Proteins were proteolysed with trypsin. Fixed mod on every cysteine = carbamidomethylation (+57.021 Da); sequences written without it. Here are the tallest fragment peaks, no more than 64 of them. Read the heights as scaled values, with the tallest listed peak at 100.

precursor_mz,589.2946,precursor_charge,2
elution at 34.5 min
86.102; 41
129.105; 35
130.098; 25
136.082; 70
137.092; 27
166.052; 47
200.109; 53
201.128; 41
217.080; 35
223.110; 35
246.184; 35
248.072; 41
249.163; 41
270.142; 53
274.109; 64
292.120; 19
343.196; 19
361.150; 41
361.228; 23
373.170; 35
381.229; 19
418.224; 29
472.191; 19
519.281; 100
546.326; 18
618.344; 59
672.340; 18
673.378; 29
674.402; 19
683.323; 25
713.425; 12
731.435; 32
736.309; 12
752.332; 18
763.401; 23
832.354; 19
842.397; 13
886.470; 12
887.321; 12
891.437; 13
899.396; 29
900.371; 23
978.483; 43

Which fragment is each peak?
y2 +VK (246.184); y4 +GD (418.224); y5 +T (519.281); y6 +V (618.344); y7 +L (731.435); y9 +SC (978.483); y3-H2O (343.196); y7-H2O (713.425); internal VTGD (373.170)

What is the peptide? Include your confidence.
* AQSCLVTGDVK (prob. 0.99)

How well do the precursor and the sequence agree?
Compared with the calculated m/z (589.2977), the error amounts to -5.3 ppm.